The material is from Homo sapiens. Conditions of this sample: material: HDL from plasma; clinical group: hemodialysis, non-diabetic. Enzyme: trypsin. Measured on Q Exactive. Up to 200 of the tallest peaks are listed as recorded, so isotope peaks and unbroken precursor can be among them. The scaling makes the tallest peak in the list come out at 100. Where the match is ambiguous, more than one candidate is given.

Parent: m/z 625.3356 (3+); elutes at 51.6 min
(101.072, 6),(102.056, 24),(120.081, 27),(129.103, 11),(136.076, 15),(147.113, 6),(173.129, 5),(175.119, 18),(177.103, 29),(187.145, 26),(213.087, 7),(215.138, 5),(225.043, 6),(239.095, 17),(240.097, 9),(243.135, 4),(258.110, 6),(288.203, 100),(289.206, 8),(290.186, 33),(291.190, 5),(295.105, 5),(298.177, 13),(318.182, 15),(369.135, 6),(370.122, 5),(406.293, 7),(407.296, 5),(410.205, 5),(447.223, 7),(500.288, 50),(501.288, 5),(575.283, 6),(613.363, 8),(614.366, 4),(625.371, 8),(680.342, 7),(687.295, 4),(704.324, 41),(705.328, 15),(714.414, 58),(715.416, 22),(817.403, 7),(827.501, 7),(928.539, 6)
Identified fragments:
* 175.12 = y(1) +R
* 288.20 = y(2) +L
* 500.29 = y(4) +PD
* 613.36 = y(5) +I
* 714.41 = y(6) +T
* 827.50 = y(7) +I
* 928.54 = y(8) +T
* 318.18 = b(2) +(cam)-FL
* 447.22 = b(3) +E
* 575.28 = b(4) +Q
* 704.32 = b(5) +E
* 817.40 = b(6) +L
* 298.18 = y(5)-H2O^2+
* 687.30 = b(5)-NH3
* 177.10 = a(1)
* 290.19 = a(2)
* 187.15 = int TI-CO
* 213.09 = int PD
* 215.14 = int TI
* 240.10 = int EQ-H2O
* 243.14 = int LE
* 258.11 = int EQ
* 101.07 = imm(Q)
* 102.06 = imm(E)
* 120.08 = imm(F)
* 289.21 = y(2) M+1
* 291.19 = a(2) M+1
* 501.29 = y(4) M+1
* 614.37 = y(5) M+1
* 705.33 = b(5) M+1
* 715.42 = y(6) M+1
Peptide matches: {"(cam)-FLEQELETITIPDLR": "more likely than not"}